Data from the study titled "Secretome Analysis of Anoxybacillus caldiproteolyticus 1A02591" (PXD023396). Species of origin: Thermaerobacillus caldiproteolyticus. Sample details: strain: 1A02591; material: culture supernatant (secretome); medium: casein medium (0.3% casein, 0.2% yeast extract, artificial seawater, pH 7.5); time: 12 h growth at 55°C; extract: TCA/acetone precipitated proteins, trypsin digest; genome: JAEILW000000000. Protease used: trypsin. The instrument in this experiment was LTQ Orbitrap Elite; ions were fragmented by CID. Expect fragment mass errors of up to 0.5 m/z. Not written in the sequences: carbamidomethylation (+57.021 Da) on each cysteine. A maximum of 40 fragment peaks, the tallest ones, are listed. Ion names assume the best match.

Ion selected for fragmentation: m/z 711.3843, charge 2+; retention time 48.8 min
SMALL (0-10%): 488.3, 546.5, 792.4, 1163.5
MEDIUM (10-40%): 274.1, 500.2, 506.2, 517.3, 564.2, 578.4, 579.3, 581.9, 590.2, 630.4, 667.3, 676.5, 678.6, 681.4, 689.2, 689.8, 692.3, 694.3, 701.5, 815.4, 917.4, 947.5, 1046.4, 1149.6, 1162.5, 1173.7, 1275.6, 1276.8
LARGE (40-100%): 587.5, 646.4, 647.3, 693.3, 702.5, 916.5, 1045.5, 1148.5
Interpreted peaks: y4 517.3; y5 +I 630.4; y6 +A 701.5; y7 +N 815.4; y8 +T 916.5; y9 +E 1045.5; y10 +K 1173.7; y10++ 587.5; b4 506.2; b7 +TNA 792.4; b10 +IQE 1162.5; b10++ 581.9; b11 +I 1275.6; y4-NH3 500.2; y10-H2O++ 578.4; b4-H2O 488.3; b5-NH3 590.2; a5 579.3; precursor-H2O++ 702.5; y8 isotope 917.4; y9 isotope 1046.4; b10 isotope 1163.5; b11 isotope 1276.8
Likeliest peptide: TFKETNAIQEIK
Certainty: high
Modified residues: none
Molecular formula: C63H104N16O21
Precursor mass error: -1.5 ppm
Matched intensity: 51%
Backbone bonds with an ion: 9 of 11
Precursor neutral mass: 1420.754 Da